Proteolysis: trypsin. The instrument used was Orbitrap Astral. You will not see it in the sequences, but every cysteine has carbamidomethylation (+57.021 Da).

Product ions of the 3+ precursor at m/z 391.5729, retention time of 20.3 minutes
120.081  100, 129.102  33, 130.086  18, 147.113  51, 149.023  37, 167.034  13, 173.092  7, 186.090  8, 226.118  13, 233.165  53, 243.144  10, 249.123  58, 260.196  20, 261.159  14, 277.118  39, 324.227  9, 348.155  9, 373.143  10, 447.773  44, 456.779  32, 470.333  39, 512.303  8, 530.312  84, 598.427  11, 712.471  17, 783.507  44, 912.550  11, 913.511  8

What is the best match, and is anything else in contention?
IFEANKPLLK, firm

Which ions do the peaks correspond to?
immonium F = 120.081; y1-H2O = 129.102; y1-NH3 = 130.086; y1 = 147.113; a2 = 233.165; int NK = 243.144; int FE-CO = 249.123; y2 = 260.196; b2 = 261.159; int FE = 277.118; int PLL = 324.227; int FEA = 348.155; y8-H2O++ = 447.773; y8++ = 456.779; y4 = 470.333; y9++ = 530.312; y5 = 598.427; y6 = 712.471; y7 = 783.507; y8 = 912.550; b8 = 913.511

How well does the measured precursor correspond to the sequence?
Against the calculated m/z of 391.5728, the error is +0.3 ppm.